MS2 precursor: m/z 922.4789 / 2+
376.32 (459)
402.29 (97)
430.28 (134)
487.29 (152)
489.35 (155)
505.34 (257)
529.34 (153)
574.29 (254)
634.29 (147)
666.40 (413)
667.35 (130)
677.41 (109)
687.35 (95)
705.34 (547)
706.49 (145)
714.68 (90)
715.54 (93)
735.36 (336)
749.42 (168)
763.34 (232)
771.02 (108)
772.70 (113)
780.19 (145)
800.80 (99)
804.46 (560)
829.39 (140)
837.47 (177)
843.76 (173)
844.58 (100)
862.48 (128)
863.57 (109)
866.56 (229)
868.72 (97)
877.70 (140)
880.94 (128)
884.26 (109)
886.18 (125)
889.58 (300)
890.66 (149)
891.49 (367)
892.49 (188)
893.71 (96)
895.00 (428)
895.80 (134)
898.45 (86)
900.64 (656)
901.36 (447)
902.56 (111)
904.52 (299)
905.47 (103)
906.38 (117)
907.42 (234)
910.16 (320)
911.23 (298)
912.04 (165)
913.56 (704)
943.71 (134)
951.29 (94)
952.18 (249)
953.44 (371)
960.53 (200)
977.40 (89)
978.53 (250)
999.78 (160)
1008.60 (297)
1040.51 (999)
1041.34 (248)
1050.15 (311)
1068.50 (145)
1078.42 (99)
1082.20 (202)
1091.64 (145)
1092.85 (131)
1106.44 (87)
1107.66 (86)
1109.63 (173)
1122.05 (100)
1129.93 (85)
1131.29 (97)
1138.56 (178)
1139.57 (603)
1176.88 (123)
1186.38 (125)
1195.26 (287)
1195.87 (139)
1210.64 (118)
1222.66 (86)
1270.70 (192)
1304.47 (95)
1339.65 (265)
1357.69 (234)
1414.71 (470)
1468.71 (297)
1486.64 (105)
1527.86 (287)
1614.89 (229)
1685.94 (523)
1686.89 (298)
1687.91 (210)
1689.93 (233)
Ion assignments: 376.32 (y1); 505.34 (y2); 634.29 (y3); 735.36 (y4); 866.56 (y5); 953.44 (y6); 1040.51 (y7); 1139.57 (y8); 1270.70 (y9); 1357.69 (y10); 1414.71 (y11); 1527.86 (y12); 430.28 (b2); 487.29 (b3); 574.29 (b4); 705.34 (b5); 804.46 (b6); 891.49 (b7); 978.53 (b8); 1109.63 (b9); 1210.64 (b10); 1339.65 (b11); 1468.71 (b12); 687.35 (b5-H2O); 960.53 (b8-H2O); 1091.64 (b9-H2O); 402.29 (a2); 677.41 (a5); 913.56 (precursor-H2O(2+)); 706.49 (b5 13C); 892.49 (b7 13C); 1041.34 (y7 13C)
Match: [+229.1629]-SLGSMVSSMTEEK[+229.1629]
Reliability: 99%
Theoretical neutral mass: 1842.9473 Da
Mass error: -2.2 ppm
Share of listed intensity explained: 44%
Neutral mass: 1842.943 Da
Peptide ends: one end was not made by the enzyme
Order not shown by the fragments: none

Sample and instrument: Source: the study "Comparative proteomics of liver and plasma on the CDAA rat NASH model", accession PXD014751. Species: Rattus norvegicus. Sample conditions: strain: Han Wistar (RjHan:WI); time: 12 weeks on diet; diet: CDAA and CSAA animals mixed in one TMT plex. Peptides were produced with trypsin as the protease. Run on Orbitrap Fusion Lumos, fragmented with CID. Low-resolution MS/MS; allow 0.5 m/z on fragment masses.